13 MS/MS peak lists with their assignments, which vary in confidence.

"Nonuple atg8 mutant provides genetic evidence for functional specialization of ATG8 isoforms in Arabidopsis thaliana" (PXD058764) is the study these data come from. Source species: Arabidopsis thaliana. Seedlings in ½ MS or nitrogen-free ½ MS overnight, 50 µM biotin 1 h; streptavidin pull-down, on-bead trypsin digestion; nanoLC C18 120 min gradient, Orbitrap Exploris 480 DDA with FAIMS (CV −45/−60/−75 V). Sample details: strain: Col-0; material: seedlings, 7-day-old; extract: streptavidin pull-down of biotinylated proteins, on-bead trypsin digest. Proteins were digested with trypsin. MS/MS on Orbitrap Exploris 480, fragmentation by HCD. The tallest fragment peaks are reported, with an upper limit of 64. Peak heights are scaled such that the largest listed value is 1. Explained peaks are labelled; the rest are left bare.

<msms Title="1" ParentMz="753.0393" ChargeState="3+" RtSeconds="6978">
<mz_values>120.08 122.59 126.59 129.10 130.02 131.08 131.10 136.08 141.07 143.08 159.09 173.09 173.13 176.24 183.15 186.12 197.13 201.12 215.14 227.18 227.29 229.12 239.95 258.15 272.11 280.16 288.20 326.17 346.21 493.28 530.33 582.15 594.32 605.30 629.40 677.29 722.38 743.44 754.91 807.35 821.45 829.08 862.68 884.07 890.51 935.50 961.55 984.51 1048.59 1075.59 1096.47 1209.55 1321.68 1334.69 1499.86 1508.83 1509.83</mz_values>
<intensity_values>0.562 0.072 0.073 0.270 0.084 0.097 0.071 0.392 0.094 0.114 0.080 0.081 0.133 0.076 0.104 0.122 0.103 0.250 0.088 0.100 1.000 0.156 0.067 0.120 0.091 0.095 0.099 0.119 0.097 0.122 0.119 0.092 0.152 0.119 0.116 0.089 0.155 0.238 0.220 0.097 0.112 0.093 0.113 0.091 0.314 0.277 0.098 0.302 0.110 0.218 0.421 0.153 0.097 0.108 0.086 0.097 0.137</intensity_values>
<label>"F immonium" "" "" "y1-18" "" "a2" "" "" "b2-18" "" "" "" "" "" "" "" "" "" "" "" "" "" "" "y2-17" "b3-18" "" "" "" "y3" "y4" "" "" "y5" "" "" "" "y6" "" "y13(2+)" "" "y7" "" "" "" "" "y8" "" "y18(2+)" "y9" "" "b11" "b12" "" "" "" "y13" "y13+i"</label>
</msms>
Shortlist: {"ASMGSDLSPLDLINVQTFAQK with a sodium ion in place of a proton (+21.982 Da); the site is not settled": 0.90}
Neutral mass: 2256.096 Da

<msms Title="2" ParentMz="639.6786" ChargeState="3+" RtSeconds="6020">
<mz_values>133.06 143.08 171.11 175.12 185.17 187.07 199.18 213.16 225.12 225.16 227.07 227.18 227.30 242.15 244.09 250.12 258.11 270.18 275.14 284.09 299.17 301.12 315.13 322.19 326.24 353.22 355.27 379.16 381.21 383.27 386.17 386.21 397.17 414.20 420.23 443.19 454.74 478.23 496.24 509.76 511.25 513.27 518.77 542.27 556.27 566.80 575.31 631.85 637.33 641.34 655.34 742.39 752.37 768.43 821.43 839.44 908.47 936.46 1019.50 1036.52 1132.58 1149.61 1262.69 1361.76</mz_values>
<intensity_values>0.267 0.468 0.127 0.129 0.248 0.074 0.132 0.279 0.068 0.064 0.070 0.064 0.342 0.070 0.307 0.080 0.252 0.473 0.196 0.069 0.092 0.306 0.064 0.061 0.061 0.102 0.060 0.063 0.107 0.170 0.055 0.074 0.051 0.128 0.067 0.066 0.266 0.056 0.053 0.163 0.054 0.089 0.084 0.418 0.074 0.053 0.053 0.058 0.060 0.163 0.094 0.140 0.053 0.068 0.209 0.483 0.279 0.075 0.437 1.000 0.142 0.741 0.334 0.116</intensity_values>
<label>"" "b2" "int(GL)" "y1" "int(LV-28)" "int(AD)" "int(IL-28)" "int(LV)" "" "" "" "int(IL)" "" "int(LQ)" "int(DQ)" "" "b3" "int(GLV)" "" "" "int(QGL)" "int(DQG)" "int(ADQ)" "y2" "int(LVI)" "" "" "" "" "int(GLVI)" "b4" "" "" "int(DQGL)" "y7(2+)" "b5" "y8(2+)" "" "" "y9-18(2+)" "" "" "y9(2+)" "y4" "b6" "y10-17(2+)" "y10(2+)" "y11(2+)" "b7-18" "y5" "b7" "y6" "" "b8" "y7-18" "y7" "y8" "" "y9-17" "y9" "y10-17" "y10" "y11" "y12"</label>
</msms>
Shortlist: {"AADQGLVILQS[Dehydrated]PTVGYFR": 0.90}
Chemical formula: C88H137N23O25 | Precursor error: -0.8 ppm | Bonds covered: 15 of 17 | Neutral mass: 1916.014 Da | Stretches of unproven order: G15-Y16

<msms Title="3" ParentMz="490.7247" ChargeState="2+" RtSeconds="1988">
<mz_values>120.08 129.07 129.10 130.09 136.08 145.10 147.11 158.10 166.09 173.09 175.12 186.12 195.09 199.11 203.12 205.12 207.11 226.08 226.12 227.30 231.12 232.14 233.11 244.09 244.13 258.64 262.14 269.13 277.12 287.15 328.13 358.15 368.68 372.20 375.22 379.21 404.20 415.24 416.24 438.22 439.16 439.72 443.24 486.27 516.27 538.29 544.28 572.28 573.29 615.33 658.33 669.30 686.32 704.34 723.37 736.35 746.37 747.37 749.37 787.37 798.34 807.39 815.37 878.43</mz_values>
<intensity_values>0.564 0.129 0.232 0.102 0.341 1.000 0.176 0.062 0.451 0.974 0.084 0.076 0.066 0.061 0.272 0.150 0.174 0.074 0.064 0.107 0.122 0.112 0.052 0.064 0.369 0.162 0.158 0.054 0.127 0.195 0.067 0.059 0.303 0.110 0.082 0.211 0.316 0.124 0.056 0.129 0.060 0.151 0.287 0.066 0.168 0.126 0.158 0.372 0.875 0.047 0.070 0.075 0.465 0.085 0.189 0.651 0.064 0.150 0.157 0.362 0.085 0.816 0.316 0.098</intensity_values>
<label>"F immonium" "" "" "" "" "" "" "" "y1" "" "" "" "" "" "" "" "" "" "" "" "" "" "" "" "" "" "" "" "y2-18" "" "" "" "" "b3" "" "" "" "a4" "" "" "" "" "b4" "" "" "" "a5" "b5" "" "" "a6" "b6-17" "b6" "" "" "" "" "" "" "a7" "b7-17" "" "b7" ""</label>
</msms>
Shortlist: {"RTNAENEF": 0.98}
Chemical formula: C40H61N13O16 | Precursor error: -1.1 ppm | Bonds covered: 5 of 7 | Taxon: Homo sapiens | Neutral mass: 979.435 Da | Stretches of unproven order: R1-N3

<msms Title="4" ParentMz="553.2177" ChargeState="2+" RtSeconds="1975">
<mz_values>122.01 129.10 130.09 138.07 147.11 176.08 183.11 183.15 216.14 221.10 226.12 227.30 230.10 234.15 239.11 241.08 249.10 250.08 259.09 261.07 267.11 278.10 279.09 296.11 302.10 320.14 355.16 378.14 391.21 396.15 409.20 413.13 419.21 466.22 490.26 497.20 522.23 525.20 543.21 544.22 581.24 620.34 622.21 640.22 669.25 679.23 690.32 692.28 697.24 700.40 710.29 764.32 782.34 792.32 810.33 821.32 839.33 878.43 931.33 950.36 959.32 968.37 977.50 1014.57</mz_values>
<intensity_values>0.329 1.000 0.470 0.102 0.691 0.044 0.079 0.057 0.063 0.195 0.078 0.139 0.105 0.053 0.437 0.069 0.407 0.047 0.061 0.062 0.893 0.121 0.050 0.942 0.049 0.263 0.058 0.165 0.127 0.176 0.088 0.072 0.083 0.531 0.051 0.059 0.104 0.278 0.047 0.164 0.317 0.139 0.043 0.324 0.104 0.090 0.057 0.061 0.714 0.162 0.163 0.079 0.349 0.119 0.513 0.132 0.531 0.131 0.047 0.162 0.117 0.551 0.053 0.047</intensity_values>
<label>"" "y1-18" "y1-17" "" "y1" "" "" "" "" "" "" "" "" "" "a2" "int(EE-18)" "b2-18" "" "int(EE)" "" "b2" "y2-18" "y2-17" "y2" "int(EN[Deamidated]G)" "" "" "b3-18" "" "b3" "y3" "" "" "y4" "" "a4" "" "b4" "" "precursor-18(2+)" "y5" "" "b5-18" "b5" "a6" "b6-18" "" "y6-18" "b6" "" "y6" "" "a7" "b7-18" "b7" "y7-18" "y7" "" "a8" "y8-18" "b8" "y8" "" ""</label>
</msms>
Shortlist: {"HEEEN[Deamidated]GLC[Methylthio]K": 0.99}
Chemical formula: C43H68N12O18S2 | Precursor error: -0.7 ppm | Bonds covered: 8 of 8 | Neutral mass: 1104.421 Da | Stretches of unproven order: none

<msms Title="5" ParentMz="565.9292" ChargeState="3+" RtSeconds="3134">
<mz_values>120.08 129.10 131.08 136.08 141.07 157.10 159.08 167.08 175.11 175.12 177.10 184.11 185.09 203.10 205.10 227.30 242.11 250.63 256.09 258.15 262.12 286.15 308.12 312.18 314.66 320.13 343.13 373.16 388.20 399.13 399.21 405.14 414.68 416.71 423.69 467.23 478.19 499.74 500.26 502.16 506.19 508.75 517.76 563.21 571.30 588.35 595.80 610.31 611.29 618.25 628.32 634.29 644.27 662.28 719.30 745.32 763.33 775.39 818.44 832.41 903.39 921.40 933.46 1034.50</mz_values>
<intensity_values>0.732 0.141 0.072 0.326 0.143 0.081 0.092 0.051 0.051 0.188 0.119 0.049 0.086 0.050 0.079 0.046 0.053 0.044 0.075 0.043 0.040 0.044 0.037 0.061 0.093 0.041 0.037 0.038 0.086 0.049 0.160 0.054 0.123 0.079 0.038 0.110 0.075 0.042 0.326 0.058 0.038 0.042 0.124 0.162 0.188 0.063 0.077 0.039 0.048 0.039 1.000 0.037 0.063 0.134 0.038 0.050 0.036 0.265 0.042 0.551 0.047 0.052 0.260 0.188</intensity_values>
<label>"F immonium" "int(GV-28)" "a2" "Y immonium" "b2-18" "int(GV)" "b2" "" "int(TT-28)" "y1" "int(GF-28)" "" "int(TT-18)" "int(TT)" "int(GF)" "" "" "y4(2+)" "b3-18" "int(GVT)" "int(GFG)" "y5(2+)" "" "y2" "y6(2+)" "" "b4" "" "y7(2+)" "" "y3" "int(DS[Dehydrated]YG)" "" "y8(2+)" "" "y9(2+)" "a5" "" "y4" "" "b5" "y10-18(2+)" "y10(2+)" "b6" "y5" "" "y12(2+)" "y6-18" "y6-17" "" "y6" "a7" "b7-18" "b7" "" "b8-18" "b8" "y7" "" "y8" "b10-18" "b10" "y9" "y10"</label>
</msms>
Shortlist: {"GTDS[Dehydrated]YGVTTGFGATSHR": 0.40, "GTD[Dehydrated]SYGVTTGFGATSHR": 0.25, "GT[Dehydrated]DSYGVTTGFGATSHR": 0.20}
Neutral mass: 1694.766 Da

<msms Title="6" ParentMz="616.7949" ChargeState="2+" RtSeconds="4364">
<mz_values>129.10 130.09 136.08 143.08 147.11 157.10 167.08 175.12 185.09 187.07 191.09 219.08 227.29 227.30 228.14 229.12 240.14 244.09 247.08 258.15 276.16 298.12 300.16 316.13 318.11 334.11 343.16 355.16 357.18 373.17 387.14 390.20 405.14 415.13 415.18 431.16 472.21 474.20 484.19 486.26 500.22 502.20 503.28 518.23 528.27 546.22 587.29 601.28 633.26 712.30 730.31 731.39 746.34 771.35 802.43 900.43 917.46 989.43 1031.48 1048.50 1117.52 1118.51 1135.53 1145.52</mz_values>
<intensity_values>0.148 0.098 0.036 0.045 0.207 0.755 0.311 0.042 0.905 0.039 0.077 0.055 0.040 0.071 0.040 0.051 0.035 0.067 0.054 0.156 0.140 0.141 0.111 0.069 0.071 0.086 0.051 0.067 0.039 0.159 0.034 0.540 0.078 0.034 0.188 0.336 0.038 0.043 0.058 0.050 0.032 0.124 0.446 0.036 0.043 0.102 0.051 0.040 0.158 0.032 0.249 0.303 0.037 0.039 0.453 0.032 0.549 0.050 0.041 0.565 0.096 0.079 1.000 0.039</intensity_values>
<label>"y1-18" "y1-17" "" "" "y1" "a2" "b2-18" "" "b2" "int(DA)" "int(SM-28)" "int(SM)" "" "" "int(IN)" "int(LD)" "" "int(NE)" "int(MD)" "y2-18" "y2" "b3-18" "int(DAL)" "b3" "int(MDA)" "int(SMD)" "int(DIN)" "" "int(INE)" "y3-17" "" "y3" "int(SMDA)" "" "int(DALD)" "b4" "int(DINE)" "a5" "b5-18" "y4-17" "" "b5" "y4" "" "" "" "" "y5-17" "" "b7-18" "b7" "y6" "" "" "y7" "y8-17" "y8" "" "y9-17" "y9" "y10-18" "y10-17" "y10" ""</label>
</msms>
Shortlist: {"PSMDALDINEK": 0.99}
Chemical formula: C51H85N13O20S | Precursor error: -0.2 ppm | Bonds covered: 9 of 10 | Neutral mass: 1231.575 Da | Stretches of unproven order: L6-D7

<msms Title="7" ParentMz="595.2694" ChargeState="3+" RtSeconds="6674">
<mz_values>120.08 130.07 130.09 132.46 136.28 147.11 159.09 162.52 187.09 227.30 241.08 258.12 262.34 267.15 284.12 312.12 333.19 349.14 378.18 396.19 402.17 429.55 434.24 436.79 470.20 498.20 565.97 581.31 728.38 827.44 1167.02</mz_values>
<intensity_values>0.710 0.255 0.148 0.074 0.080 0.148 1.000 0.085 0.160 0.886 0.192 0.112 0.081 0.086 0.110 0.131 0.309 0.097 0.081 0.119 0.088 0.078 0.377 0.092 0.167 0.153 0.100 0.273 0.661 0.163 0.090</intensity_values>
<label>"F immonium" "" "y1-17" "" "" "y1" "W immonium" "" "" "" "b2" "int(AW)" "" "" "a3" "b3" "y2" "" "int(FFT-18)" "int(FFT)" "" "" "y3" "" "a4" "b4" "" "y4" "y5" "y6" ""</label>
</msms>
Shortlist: {"[Glu->pyro-Glu]-EEAWTDDQVFFTWK": 0.70}
Neutral mass: 1782.786 Da

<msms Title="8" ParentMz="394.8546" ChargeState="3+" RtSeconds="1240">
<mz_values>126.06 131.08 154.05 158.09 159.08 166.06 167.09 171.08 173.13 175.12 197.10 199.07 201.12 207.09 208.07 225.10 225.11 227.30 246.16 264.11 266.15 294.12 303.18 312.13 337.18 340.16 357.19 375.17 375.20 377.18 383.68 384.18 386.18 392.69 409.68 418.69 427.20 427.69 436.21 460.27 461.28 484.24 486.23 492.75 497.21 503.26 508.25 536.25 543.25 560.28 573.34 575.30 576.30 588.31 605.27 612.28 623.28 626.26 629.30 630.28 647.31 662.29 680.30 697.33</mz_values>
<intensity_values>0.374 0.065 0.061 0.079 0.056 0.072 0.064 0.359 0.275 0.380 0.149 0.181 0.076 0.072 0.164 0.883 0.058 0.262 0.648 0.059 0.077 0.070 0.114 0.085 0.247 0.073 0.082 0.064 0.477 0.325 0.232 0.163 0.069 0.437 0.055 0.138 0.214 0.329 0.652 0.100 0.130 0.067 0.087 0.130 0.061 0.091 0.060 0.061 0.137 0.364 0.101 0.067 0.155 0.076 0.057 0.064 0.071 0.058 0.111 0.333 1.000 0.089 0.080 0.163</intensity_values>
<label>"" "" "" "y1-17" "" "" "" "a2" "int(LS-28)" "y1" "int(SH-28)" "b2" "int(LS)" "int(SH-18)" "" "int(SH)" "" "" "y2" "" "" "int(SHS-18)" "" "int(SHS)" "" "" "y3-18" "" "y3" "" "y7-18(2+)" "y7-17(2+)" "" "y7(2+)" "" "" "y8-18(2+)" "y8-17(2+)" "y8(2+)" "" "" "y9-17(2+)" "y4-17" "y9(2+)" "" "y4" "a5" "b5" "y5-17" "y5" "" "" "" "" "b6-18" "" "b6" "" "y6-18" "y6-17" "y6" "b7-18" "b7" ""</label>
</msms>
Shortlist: {"ES[Dehydrated]LSHSGQEAR": 0.50, "E[Dehydrated]SLSHSGQEAR": 0.35}
Neutral mass: 1181.542 Da

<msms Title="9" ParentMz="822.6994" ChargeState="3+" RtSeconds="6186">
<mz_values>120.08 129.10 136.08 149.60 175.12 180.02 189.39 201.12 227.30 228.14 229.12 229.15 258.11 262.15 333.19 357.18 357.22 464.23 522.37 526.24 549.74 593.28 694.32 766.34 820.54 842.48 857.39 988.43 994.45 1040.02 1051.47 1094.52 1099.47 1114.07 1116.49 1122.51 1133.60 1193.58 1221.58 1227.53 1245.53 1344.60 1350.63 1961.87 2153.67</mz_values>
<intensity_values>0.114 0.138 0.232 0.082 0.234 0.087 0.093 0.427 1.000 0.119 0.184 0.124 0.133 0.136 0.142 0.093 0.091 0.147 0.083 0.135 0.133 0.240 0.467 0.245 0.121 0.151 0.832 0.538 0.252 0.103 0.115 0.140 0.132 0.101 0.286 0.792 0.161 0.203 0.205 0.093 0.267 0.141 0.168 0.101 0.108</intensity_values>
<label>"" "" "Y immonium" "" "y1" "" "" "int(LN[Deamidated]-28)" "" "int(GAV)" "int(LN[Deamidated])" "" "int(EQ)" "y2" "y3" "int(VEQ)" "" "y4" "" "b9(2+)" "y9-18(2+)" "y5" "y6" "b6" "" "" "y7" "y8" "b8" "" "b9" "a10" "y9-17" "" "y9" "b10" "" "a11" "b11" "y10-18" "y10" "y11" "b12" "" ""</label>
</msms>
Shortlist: {"EYRDTTLN[Deamidated]GAVEQMYTEMASR": 0.95}
Chemical formula: C102H160N28O39S2 | Precursor error: -3.0 ppm | Bonds covered: 14 of 20 | Neutral mass: 2465.076 Da | Stretches of unproven order: E1-T6, L7-N8

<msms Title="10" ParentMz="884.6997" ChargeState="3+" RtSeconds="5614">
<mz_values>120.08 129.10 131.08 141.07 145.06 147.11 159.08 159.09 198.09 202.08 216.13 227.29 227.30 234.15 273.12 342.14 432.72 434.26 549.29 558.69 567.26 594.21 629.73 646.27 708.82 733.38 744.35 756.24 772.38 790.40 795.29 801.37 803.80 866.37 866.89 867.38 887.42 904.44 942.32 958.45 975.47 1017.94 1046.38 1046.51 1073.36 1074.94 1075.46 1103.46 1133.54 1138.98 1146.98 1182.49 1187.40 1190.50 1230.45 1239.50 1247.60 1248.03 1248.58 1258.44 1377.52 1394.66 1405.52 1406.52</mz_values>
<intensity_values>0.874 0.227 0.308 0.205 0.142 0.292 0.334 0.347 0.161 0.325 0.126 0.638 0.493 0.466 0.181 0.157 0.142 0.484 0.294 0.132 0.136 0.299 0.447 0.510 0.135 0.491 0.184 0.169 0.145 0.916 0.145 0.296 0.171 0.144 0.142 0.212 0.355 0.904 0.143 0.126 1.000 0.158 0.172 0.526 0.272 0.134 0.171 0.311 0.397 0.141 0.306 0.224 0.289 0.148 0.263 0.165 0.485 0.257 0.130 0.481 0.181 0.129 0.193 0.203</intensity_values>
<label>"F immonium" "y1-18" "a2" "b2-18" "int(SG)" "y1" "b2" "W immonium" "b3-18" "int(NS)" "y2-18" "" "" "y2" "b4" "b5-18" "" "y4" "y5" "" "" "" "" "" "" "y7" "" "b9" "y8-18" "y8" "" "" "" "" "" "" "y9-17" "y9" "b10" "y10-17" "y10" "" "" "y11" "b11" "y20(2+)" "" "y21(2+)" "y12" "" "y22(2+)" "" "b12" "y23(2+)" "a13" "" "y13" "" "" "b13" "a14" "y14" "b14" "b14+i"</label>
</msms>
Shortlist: {"ASGGSSGDDWMNAFNSAANGPSDSLSK with a sodium ion in place of a proton (+21.982 Da) (unlocalised)": 0.90}
Neutral mass: 2651.077 Da

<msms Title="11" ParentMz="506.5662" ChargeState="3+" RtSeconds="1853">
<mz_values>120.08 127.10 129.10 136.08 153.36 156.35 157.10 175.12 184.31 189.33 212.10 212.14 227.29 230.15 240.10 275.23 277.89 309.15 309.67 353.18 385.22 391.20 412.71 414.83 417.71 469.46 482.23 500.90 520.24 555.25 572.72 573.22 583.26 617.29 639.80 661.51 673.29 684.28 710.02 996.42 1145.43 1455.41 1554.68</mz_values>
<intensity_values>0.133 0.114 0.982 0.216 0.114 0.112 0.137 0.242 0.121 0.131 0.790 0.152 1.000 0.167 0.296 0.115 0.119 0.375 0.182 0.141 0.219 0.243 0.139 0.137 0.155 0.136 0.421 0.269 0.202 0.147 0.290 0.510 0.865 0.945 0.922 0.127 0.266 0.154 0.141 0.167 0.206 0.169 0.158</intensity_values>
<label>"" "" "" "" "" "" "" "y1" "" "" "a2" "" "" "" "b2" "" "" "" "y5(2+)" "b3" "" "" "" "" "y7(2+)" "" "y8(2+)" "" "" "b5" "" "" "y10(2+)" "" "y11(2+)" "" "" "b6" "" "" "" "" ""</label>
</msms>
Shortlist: {"QE[Dehydrated]ISDETDRETGR": 0.90}
Chemical formula: C59H96N20O27 | Precursor error: +0.9 ppm | Bonds covered: 6 of 12 | Neutral mass: 1516.677 Da | Stretches of unproven order: Q1-E2, S4-D5, T7-D8, R9-G12

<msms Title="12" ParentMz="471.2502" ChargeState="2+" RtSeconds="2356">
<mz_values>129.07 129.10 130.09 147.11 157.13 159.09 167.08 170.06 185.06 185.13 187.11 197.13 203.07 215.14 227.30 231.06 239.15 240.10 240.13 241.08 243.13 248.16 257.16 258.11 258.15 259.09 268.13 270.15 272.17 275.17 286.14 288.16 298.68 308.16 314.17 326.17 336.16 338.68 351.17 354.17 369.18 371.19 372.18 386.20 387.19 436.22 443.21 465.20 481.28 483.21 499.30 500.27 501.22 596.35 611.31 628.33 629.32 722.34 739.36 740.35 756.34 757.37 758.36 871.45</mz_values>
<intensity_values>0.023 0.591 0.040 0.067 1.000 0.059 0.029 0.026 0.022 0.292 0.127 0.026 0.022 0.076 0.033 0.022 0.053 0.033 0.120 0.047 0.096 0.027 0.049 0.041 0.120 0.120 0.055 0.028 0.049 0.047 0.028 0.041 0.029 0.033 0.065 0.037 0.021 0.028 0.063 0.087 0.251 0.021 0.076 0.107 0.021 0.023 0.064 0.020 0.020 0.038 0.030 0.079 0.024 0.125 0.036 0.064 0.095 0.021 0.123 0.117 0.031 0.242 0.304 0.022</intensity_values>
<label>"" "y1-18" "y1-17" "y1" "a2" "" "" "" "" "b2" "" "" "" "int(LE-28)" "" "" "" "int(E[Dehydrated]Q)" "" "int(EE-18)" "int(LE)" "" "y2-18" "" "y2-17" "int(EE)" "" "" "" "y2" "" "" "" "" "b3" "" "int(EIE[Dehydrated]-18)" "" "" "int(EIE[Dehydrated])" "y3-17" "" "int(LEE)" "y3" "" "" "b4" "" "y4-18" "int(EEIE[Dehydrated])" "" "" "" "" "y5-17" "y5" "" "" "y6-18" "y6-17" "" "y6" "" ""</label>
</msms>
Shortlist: {"ALEEIE[Dehydrated]QK": 0.85}
Chemical formula: C41H68N10O15 | Precursor error: -0.8 ppm | Bonds covered: 6 of 7 | Neutral mass: 940.486 Da | Stretches of unproven order: A1-L2

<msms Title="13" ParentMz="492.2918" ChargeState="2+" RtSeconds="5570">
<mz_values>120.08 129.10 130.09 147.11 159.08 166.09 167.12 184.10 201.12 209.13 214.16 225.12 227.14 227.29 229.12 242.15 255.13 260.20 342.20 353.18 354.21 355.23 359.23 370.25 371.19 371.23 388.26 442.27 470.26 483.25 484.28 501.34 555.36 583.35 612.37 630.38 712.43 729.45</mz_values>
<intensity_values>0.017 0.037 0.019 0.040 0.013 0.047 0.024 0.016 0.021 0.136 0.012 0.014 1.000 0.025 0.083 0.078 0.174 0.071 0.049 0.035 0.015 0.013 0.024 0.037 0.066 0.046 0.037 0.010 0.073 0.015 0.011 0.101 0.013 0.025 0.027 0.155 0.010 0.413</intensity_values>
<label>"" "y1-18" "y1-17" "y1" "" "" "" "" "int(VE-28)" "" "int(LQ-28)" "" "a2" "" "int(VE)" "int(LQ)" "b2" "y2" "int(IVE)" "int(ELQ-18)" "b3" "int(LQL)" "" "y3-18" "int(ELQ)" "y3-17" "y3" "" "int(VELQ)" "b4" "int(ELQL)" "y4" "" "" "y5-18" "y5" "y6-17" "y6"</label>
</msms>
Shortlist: {"[Delta:H(2)C(2)]-DIVELQLK": 0.85}
Precursor error: -0.9 ppm | Bonds covered: 6 of 7 | Neutral mass: 982.569 Da | Stretches of unproven order: D1-I2